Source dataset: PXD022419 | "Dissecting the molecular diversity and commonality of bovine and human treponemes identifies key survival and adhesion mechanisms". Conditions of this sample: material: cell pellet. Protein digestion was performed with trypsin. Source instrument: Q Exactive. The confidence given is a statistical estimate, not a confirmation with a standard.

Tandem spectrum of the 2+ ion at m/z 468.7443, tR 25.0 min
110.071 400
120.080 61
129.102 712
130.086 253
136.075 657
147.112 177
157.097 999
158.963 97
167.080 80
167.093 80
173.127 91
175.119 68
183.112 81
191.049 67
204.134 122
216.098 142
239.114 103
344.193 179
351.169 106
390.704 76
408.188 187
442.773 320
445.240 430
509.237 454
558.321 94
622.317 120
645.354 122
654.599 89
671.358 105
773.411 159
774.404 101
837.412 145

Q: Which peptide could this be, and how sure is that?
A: VGASITGM[Oxidation]GK
P(correct): 99%

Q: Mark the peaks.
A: a2 129.102; y1-NH3 130.086; y1 147.112; b2 157.097; y2 204.134; internal GAS 216.098; y4-CH4SO 344.193; y3 351.169; y8++ 390.704; y4 408.188; y5-CH4SO 445.240; y5 509.237; y6-CH4SO 558.321; y6 622.317; y7-CH4SO 645.354; y9-CH4SO 773.411; y9 837.412

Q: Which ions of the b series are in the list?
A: b2.

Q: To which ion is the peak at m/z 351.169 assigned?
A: For m/z 351.169, the assignment is y3: the last 3 residues (MGK), charge 1+.